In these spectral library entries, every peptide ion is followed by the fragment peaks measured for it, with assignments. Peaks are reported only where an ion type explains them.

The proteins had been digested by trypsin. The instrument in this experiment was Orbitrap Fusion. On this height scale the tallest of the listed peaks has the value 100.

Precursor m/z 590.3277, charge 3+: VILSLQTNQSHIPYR
136.076	3.0 <Y immonium>
173.128	6.2 <internal-LS-CO>
175.119	8.5 <y1>
185.165	100.0 <a2>
201.123	4.2 <internal-LS>
213.160	44.3 <b2>
242.149	4.0 <internal-LQ>
338.182	2.4 <y2>
435.235	36.4 <y3>
548.318	5.5 <y4>
558.282	2.1 <y9++>
613.800	10.0 <y10-NH3++>
622.312	2.9 <y10++>
678.852	4.5 <y11++>
685.379	4.7 <y5>
722.369	6.9 <y12++>
772.410	4.5 <y6>
778.912	7.3 <y13++>
900.463	3.1 <y7>
1014.510	3.9 <y8>
1115.558	6.0 <y9>
1243.620	3.8 <y10>
Posterior probability: 0.99

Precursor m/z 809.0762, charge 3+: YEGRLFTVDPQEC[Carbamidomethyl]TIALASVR
136.075	10.5 <Y immonium>
175.118	10.2 <y1>
198.123	6.3 <internal-PQ-CO>
226.118	25.3 <internal-PQ>
265.117	6.8 <a2>
355.160	17.3 <internal-PQE>
361.219	11.4 <y3>
432.256	22.9 <y4>
470.186	6.5 <internal-DPQE>
506.234	7.5 <b4>
545.338	29.2 <y5>
616.376	64.2 <y6>
619.320	3.9 <b5>
664.340	6.5 <y12-NH3++>
672.847	8.4 <y12++>
729.460	28.5 <y7>
738.387	4.0 <a6>
766.384	8.0 <b6>
830.508	42.2 <y8>
849.417	4.3 <b7-H2O>
867.434	13.2 <b7>
938.507	23.9 <a8>
966.502	20.4 <b8>
990.538	48.6 <y9>
1063.523	5.0 <b9-H2O>
1081.529	100.0 <b9>
1101.569	9.2 <y10-H2O>
1119.579	39.5 <y10>
1230.618	7.0 <y11-NH3>
1247.634	6.3 <y11>
1344.693	5.0 <y12>
1435.683	6.0 <b12>
Posterior probability: 0.99